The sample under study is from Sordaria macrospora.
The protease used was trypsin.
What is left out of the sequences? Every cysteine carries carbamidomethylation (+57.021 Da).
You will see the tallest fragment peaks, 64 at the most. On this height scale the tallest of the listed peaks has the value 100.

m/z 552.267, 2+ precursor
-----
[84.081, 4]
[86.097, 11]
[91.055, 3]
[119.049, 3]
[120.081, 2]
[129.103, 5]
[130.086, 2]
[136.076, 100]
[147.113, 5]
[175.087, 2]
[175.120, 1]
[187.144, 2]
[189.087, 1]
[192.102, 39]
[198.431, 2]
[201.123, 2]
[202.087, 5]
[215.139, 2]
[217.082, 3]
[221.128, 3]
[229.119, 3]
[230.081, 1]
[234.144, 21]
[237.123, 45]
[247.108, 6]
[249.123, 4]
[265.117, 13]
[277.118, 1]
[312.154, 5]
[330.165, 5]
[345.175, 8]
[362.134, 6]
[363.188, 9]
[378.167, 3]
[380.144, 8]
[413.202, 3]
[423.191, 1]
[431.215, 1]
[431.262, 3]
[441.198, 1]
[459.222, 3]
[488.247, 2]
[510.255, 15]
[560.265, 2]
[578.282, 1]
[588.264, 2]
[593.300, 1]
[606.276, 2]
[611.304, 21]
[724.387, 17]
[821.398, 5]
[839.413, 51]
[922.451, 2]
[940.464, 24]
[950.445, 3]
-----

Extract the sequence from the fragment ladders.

The precursor's neutral mass is 1102.519 Da, given m/z 552.267 and charge 2+.

y series, read from the C-terminus, beginning at water plus a proton (19.018):
y1 147.113: +128.095 = K
y2 234.144: +87.031 = S
y3 363.188: +129.044 = E
y4 510.255: +147.067 = F
y5 611.304: +101.049 = T
y6 724.387: +113.083 = L/I
y7 839.413: +115.026 = D
y8 940.464: +101.051 = T
Gap between the last y ion and the whole peptide (MH+): 163.06 = Y

b ions: N-terminus first, starting mass one proton (1.007):
b2 265.117: +264.110 = a gap consistent with T + Y
b3 380.144: +115.027 = D

Result: YTDLTFESK, 1102.518 Da (calculated). The masses do not tell L from I, so that choice is not read from the ladders.

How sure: very strong, 99%
Identified fragments: 84.081 is imm(K-NH3), 86.097 is imm(L/I), 120.081 is imm(F), 129.103 is y1-H2O+, 130.086 is y1-NH3+, 136.076 is imm(Y), 147.113 is y1+, 187.144 is int(LT-CO), 189.087 is int(TD-CO), 201.123 is int(DL-CO), 215.139 is int(LT), 217.082 is int(TD), 221.128 is int(TF-CO), 229.119 is int(DL), 234.144 is y2+, 237.123 is a2+, 247.108 is b2-H2O+, 249.123 is int(TF), 265.117 is b2+, 277.118 is int(FE), 312.154 is int(TDL-H2O), 330.165 is int(TDL), 345.175 is y3-H2O+, 362.134 is b3-H2O+, 363.188 is y3+, 378.167 is int(TFE), 380.144 is b3+, 431.215 is int(TDLT), 510.255 is y4+, 611.304 is y5+, 724.387 is y6+, 821.398 is y7-H2O+, 839.413 is y7+, 922.451 is y8-H2O+, 940.464 is y8+